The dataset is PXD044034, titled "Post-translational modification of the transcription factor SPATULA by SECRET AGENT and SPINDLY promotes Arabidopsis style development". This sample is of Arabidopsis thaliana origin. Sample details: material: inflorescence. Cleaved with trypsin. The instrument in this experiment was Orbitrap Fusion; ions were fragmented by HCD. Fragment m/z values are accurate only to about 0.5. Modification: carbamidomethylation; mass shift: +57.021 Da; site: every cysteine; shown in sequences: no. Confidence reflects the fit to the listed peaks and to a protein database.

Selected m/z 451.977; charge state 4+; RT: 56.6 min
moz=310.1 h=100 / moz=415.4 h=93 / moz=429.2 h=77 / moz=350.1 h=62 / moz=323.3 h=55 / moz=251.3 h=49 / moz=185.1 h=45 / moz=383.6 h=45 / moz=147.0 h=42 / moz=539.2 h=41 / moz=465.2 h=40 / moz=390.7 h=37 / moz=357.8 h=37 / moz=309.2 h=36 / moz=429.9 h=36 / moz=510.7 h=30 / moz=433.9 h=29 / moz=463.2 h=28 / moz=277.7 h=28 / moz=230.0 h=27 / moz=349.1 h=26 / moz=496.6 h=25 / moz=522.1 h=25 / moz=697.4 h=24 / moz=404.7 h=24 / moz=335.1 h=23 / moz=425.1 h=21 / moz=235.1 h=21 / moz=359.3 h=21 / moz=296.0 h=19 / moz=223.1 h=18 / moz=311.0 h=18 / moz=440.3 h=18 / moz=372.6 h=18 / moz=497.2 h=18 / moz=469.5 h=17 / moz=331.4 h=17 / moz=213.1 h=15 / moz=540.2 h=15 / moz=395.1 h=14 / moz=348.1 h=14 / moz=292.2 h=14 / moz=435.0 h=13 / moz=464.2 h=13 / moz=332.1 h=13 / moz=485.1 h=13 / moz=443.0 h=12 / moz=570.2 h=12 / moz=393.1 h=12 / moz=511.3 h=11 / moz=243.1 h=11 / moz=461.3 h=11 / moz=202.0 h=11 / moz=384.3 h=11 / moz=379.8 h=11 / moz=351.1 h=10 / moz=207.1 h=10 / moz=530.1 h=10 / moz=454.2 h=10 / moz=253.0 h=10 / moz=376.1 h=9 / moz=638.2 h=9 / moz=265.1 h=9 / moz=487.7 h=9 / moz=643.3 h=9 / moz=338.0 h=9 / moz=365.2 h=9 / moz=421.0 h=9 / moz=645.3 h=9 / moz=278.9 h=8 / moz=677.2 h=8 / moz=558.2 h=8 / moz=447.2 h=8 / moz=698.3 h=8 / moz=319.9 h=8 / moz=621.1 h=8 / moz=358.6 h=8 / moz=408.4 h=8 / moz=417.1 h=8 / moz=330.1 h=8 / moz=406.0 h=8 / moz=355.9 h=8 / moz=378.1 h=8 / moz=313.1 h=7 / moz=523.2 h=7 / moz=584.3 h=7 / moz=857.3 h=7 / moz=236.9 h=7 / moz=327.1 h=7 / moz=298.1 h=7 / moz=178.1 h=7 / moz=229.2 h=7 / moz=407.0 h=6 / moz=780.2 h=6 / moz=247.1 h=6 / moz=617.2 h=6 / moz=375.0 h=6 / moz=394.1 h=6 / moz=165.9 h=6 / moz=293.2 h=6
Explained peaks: y1 at 147.0 | a2 at 185.1 | b2 at 213.1 | y2 at 310.1 | b3-H2O at 332.1 | b3 at 350.1 | b3 isotope at 351.1 | y3 at 425.1 | b7(2+) at 429.2 | b4 at 463.2 | b8(2+) at 510.7 | y4 at 539.2 | y4 isotope at 540.2 | b9(2+) at 584.3 | y5 at 638.2 | b6 at 697.4 | b6 isotope at 698.3 | b7 at 857.3
Interpretation: LVHLPHCYFVNDYK
Posterior probability: 99%
Mods: only the fixed ones
Theoretical neutral mass: 1803.8767 Da
Backbone bonds with an ion: 11 of 13
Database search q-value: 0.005
Precursor neutral mass: 1803.879 Da
Order not fixed by the main ion series: L1-V2, P5-H6